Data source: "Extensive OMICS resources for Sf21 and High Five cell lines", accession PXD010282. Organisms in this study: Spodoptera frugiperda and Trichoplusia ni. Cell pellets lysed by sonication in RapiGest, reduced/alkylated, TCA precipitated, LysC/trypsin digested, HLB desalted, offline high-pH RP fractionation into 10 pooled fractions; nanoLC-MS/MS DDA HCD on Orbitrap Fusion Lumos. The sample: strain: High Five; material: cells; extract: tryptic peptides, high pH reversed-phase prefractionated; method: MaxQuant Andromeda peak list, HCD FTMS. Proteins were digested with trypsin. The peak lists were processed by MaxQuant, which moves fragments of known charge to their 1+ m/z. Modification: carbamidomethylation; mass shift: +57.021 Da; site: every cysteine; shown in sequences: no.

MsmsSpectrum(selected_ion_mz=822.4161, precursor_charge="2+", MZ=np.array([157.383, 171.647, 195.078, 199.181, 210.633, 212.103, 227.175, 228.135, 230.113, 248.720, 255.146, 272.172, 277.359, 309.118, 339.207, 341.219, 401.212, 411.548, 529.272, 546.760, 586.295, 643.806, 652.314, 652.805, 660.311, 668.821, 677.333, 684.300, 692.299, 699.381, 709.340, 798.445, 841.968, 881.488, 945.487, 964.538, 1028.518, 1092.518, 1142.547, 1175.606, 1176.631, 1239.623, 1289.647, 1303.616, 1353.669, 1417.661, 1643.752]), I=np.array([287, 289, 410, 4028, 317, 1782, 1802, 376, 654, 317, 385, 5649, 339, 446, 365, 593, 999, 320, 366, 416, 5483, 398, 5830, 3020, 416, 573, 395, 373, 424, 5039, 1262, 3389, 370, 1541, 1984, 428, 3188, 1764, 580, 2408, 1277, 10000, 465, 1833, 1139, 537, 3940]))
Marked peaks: 199.181 is a2, 212.103 is internal NP, 227.175 is b2, 228.135 is internal IN, 255.146 is y2-NH3, 272.172 is y2, 341.219 is b3, 401.212 is y3, 529.272 is y4, 546.760 is y9^2+, 586.295 is y5, 643.806 is y11-NH3^2+, 652.314 is y11^2+, 677.333 is y12-CH4SO^2+, 699.381 is y6, 709.340 is y12^2+, 798.445 is y7, 881.488 is y8-CH4SO, 945.487 is y8, 1028.518 is y9-CH4SO, 1092.518 is y9, 1239.623 is y11-CH4SO, 1303.616 is y11, 1353.669 is y12-CH4SO, 1417.661 is y12
Peptide: LINPNM(+15.99)M(+15.99)VLGQEPR (0.99)
Chemical formula: C69H118N20O22S2
Theoretical neutral mass: 1642.8171 Da
Share of listed intensity explained: 77%
Cleavages seen: 10 of 13
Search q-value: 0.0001
Source protein: 26S proteasome non-ATPase regulatory subunit 14 (LOC118281829, A0A2H1VXS1)
Position in protein: 163-176
Species: Spodoptera frugiperda
Order not fixed by the main ion series: P4-N5, P13-R14